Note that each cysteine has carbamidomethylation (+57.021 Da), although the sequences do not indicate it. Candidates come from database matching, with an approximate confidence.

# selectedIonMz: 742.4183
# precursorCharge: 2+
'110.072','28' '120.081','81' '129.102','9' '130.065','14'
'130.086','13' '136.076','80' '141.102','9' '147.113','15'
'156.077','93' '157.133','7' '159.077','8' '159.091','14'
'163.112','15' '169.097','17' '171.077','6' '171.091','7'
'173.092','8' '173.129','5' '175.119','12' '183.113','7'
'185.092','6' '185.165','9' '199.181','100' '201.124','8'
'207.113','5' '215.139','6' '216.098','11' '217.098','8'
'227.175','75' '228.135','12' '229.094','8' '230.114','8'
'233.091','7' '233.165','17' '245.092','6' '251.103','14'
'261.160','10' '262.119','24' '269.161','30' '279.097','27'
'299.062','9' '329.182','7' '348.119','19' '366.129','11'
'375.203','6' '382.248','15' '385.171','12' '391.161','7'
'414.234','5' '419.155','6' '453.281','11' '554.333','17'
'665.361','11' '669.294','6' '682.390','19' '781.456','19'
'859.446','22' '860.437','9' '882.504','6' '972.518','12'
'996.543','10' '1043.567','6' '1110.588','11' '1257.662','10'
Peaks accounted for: y1 +H at 156.077 | y2 +I at 269.161 | y3 +L at 382.248 | y4 +A at 453.281 | y5 +T at 554.333 | y6 +Q at 682.390 | y7 +V at 781.456 | y8 +T at 882.504 | y9 +N at 996.543 | y10 +N at 1110.588 | y11 +F at 1257.662 | b2 +IL at 227.175 | y6-NH3 at 665.361 | a2 at 199.181 | internal-TA at 173.092 | internal-TV-CO at 173.129 | internal-TV-H2O at 183.113 | internal-TV at 201.124 | internal-NT at 216.098 | internal-VQ at 228.135 | internal-NN at 229.094 | internal-QT at 230.114 | internal-LF-CO at 233.165 | internal-LF at 261.160 | internal-FN at 262.119 | internal-TVQ at 329.182 | internal-LFN at 375.203 | internal-QTAL at 414.234 | immonium H at 110.072 | immonium F at 120.081
Candidates, best first:
1. ILFNNTVQTALIH | 0.99
PTMs: none; Molecular formula: C68H110N18O19; Theoretical neutral mass: 1482.8195 Da; Backbone bonds with an ion: 11 of 12; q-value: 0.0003; Observed mass: 1482.822 Da

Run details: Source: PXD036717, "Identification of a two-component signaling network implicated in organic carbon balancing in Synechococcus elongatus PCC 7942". The sample was sourced from Synechococcus elongatus PCC 7942 = FACHB-805. Experimental condition: strain: PCC 7942; material: cells; genotype: sucrose export strain (CscB-SPS); extract: streptavidin-enriched biotinylated proteins; comparison: RpaA-APEX2 bait versus parent strain without fusion. The peptides come from proteins digested with trypsin. Data acquired on Q Exactive. Fragment peaks have been charge-reduced to 1+ wherever their charge could be determined.